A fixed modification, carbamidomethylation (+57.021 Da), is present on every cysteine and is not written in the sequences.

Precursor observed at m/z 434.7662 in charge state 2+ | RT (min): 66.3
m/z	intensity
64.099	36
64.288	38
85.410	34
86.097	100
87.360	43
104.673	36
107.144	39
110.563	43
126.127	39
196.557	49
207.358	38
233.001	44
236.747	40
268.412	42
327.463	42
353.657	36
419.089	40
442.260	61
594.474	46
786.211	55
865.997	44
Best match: LQGKPPTK, low, 60% / none of these, low, 40%
Fragment matches:
L/I immonium: 86.097
y4: 442.260

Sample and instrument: Material from Sparus aurata was analysed. Digestion enzyme: trypsin. The instrument in this experiment was Q Exactive.